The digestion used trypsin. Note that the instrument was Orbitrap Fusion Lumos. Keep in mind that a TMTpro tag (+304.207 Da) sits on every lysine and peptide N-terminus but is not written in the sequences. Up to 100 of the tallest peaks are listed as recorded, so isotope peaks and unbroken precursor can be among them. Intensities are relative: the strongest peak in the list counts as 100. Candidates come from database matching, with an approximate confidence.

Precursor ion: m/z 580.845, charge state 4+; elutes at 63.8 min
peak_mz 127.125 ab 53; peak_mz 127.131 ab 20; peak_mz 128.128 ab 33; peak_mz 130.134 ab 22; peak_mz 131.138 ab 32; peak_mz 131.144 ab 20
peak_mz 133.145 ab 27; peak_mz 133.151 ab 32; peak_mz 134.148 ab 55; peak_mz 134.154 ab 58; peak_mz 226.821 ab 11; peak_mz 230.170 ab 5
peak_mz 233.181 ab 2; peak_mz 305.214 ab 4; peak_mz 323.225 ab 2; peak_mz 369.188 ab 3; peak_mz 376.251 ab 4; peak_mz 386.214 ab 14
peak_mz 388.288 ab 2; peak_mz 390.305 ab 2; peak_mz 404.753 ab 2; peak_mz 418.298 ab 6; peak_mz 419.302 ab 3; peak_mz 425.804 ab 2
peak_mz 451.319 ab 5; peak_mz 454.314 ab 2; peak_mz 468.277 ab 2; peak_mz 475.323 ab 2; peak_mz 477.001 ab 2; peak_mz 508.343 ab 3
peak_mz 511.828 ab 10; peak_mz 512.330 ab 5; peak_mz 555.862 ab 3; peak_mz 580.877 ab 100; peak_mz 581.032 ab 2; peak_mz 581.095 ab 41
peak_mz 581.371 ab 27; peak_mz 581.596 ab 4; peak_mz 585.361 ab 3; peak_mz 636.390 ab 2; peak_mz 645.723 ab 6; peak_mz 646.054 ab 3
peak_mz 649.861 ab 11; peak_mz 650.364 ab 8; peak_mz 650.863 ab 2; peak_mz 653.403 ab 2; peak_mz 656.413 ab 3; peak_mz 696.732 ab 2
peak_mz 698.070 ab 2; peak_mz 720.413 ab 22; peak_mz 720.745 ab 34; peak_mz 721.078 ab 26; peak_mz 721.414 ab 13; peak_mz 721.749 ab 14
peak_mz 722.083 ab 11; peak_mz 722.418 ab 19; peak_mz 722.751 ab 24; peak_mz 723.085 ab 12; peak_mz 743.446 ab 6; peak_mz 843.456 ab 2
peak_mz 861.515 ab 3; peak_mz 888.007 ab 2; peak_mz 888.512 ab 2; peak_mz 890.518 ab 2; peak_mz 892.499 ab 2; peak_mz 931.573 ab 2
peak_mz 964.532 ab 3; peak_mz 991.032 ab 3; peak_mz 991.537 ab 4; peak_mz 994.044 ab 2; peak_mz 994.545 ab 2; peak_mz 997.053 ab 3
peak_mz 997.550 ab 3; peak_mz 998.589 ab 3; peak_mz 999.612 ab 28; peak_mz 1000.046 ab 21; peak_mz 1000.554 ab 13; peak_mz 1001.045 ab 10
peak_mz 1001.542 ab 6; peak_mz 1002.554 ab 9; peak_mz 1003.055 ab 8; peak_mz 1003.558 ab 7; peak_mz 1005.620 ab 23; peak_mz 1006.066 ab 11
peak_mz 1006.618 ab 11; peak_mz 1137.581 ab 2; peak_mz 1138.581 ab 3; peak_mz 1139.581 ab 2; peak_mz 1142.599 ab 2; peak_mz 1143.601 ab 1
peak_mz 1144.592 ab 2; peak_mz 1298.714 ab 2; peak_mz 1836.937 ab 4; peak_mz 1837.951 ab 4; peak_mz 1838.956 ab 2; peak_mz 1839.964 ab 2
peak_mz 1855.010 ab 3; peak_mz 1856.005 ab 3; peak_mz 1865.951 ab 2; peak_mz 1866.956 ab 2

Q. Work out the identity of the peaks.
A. 386.214 -> y3 +PNR, 1298.714 -> y8, 649.861 -> y8++, 376.251 -> b1 +A, 475.323 -> b2 +V, 454.314 -> b3++ +K, 511.828 -> b4++ +D, 585.361 -> b5++ +F, 645.723 -> b9+++, 369.188 -> y3-NH3, 1005.620 -> b4-NH3, 305.214 -> tag ion, 127.125 -> tag reporter, 127.131 -> tag reporter, 128.128 -> tag reporter, 130.134 -> tag reporter, 131.138 -> tag reporter, 131.144 -> tag reporter, 133.145 -> tag reporter, 133.151 -> tag reporter, 134.148 -> tag reporter, 134.154 -> tag reporter, 512.330 -> b4++ iso1, 646.054 -> b9+++ iso1, 650.364 -> y8++ iso1, 650.863 -> y8++ iso2, 1006.618 -> b4-NH3 iso1

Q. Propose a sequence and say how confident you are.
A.
  AVKDFFGKEPNR | 99%

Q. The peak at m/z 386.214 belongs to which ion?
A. For m/z 386.214, the assignment is y3: the last 3 residues (PNR), charge 1+.

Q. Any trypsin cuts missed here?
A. Missed cleavages: 2; C-terminal to K3 and K8.